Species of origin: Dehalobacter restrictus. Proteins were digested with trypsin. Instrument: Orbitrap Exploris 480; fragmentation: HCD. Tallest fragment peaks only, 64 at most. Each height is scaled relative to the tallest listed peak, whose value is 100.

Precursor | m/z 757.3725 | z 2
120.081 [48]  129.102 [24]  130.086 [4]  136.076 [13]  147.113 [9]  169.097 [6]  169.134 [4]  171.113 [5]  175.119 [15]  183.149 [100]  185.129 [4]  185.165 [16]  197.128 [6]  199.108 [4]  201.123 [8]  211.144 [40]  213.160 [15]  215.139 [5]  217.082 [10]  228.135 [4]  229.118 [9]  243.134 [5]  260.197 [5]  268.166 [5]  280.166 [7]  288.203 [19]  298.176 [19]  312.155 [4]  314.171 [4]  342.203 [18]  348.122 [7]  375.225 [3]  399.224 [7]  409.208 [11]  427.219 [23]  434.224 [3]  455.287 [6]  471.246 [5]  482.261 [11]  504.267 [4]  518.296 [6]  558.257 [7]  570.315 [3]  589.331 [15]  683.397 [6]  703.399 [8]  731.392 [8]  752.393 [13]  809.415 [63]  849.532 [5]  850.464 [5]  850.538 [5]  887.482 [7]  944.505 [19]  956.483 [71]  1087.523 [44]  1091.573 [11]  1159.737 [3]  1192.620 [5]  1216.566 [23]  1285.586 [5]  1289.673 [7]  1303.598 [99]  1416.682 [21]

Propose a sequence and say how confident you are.
PLSEMFGYATELR
ID confidence: firm

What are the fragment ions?
175.12: y1, 288.20: y2, 518.30: y4, 589.33: y5, 752.39: y6, 809.42: y7, 956.48: y8, 1087.52: y9, 1216.57: y10, 1303.60: y11, 1416.68: y12, 211.14: b2, 298.18: b3, 427.22: b4, 558.26: b5, 1285.59: y11-18, 280.17: b3-18, 409.21: b4-18, 183.15: a2, 399.22: a4, 201.12: internal LS, 215.14: internal EL-28, 217.08: internal SE, 243.13: internal EL, 348.12: internal SEM, 120.08: Imm-F, 136.08: Imm-Y

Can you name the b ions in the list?
b2, b3, b4 and b5.

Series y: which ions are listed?
y1, y2, y4, y5, y6, y7, y8, y9, y10, y11 and y12.

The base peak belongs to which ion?
m/z 183.149 is a2: the first 2 residues (PL), charge 1+, minus CO.

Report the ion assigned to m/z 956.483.
m/z: 956.483 | Ion: y8 | Description: the last 8 residues (FGYATELR), charge 1+